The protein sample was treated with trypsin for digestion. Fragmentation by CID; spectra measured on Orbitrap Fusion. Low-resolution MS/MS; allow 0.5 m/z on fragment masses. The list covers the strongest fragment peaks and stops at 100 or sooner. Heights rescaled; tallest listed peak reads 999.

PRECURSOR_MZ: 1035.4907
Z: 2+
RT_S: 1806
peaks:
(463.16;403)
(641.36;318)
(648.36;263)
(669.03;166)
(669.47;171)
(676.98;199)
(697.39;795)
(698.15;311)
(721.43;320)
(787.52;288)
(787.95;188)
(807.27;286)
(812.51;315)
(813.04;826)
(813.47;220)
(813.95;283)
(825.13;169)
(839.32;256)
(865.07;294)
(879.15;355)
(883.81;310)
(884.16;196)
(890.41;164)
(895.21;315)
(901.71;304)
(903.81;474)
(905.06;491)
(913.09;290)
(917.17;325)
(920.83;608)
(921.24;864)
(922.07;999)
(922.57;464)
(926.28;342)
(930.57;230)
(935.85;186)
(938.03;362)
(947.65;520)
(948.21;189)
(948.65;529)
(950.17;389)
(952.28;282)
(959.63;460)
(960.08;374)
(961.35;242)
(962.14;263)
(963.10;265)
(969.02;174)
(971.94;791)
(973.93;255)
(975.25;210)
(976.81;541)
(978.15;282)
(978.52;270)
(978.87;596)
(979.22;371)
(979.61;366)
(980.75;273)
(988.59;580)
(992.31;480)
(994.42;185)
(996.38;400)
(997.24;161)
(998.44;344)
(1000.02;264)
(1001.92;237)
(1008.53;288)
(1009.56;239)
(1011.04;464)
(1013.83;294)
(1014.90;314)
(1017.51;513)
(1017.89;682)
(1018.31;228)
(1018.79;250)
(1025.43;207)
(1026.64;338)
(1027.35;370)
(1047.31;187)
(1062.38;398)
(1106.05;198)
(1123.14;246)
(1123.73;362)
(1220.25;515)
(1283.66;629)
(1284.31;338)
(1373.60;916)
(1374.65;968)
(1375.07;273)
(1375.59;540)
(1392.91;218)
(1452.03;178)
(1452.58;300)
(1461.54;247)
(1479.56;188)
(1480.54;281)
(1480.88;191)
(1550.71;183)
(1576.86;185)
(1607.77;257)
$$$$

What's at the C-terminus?
Lysine, i.e. K.

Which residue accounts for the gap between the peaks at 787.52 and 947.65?
Observed difference: 160.13. Matching residue: cysteine (C) with carbamidomethylation. Residue mass: 160.03.

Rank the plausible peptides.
{"IC(+57.02)GDGGHPTIDC(+57.02)PVKGTTGK": "confident, 99%"}

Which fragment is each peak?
{"463.16": "y5", "669.47": "a7", "697.39": "b7", "787.52": "y8", "813.04": "y16 2+", "930.57": "y9-NH3", "947.65": "y9", "979.22": "y19 2+", "1008.53": "b10", "1026.64": "p-H2O 2+", "1062.38": "y10", "1123.73": "b11", "1283.66": "b12", "1373.60": "y13", "1374.65": "y13 M+1", "1479.56": "b14", "1607.77": "b15"}

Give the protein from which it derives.
Splicing factor-like protein 1 (SF1, Q9LU44), residues 391 to 410 (shared; other genes: 2).

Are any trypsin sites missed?
missed=1; after K15.

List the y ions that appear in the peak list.
y5, y8, y9, y10, y13, y16 and y19.